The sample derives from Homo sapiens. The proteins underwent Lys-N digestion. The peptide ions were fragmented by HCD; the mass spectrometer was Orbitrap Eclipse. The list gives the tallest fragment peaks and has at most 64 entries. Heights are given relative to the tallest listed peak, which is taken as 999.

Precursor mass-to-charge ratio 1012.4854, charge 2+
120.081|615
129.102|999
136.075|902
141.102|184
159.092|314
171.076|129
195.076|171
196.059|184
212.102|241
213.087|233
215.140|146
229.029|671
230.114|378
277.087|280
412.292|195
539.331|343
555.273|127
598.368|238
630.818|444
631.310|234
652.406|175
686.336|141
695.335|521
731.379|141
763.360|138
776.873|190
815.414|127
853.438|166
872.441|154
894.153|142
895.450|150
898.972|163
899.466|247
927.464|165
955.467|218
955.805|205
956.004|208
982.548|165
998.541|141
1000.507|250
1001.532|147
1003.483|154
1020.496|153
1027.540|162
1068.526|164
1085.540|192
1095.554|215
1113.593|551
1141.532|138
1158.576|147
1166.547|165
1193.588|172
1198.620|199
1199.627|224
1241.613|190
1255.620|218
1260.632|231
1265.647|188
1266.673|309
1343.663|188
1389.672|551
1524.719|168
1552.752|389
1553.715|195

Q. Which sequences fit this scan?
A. KGIIWGEDTLM[+15.9949]EYLENP
Reliability: 99%

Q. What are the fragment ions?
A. 136.075 = imm Y | 159.092 = imm W | 212.102 = y2-H2O+ | 213.087 = y2-NH3+ | 230.114 = y2+ | 412.292 = b4+ | 598.368 = b5+ | 630.818 = b11++ | 686.336 = b12-H2O++ | 695.335 = b12++ | 776.873 = b13++ | 899.466 = b8+ | 1000.507 = b9+ | 1003.483 = prec-H2O++ | 1113.593 = b10+ | 1260.632 = b11+ | 1389.672 = b12+ | 1552.752 = b13+

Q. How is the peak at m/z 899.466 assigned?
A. Identity of m/z 899.466: b8+ - the first 8 residues (KGIIWGED), charge 1+.

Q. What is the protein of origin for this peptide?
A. Cytochrome c (CYCS, P99999), residues 56 to 72.